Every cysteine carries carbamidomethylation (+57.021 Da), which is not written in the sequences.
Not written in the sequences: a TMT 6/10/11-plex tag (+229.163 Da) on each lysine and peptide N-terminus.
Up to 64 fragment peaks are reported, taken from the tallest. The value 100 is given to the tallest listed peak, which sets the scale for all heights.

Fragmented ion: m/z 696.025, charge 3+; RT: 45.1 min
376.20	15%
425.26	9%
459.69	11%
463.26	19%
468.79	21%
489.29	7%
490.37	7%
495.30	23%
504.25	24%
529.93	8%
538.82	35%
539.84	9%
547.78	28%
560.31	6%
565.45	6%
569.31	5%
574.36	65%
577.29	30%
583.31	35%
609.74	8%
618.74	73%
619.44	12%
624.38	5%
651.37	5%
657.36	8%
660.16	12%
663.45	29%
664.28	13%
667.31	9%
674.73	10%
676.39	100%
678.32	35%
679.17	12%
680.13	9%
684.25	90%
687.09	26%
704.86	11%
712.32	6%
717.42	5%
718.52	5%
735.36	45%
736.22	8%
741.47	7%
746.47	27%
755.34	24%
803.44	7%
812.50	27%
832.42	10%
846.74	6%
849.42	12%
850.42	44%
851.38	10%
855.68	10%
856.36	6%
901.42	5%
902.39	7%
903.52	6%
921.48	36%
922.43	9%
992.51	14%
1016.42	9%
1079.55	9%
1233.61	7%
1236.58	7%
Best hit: FTFSHSASAAN(deam)GTNSK
Estimated confidence: 99%
Modifications: deamidation on N11; Chemical formula: C85[13C]8H142N22[15N]2O30; Theoretical neutral mass: 2085.0533 Da; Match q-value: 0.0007; From protein: Serine/threonine-protein phosphatase 4 regulatory subunit 3B (PPP4R3B, Q5MIZ7); Stretches of unproven order: F1-S4
Matched peaks: 376.20 = y1 | 425.26 = b5++ | 463.26 = y2 | 468.79 = b6++ | 504.25 = b7++ | 538.82 = b8-H2O++ | 547.78 = b8++ | 560.31 = y3-NH3 | 574.36 = b9-H2O++ | 577.29 = y3 | 583.31 = b9++ | 609.74 = b10-H2O++ | 618.74 = b10++ | 619.44 = y11++ | 667.31 = b11-H2O++ | 676.39 = b11++ | 678.32 = y4 | 679.17 = y4 iso1 | 704.86 = b12++ | 712.32 = b4 | 717.42 = y5-H2O | 735.36 = y5 | 736.22 = y5 iso1 | 746.47 = b13-H2O++ | 755.34 = b13++ | 803.44 = b14-H2O++ | 812.50 = b14++ | 832.42 = y6-H2O or b5-NH3 | 849.42 = b5 | 850.42 = y6 | 851.38 = y6 iso1 | 856.36 = b15++ | 921.48 = y7 | 922.43 = y7 iso1 | 992.51 = y8 | 1079.55 = y9 | 1236.58 = b10

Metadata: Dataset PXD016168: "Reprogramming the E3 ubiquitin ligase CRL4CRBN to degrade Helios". The sample was taken from Homo sapiens. Experimental condition: run type: fraction series; strain: Jurkat; material: cells; health: T-cell acute lymphoblastic leukemia cell line; time: 4 hours; tmt channels: vehicle (DMSO) x3, ALV1 1 µM, ALV2 1 µM; fraction: 1. Proteolysis was carried out with trypsin. Setup: Orbitrap Fusion Lumos, CID. Fragment tolerance: 0.5 m/z.